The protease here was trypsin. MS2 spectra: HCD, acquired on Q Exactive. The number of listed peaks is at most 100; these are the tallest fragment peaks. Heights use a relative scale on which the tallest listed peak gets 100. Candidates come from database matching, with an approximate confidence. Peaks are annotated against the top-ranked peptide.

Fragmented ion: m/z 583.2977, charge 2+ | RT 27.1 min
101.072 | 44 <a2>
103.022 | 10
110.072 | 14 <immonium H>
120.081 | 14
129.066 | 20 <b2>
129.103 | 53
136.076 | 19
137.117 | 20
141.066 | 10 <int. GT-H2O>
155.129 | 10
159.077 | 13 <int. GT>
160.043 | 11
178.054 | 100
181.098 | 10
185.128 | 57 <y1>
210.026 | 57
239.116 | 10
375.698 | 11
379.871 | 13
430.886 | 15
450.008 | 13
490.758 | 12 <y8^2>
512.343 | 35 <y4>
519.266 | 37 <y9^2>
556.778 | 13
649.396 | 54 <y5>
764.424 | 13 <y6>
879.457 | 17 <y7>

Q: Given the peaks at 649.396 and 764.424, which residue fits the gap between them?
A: The separation is 115.028, consistent with aspartate (D) at residue mass 115.027.

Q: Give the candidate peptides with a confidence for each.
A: GAGTDDHTLIR[+10.0083], probability 0.99

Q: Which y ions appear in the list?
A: y1, y4, y5, y6, y7, y8 and y9.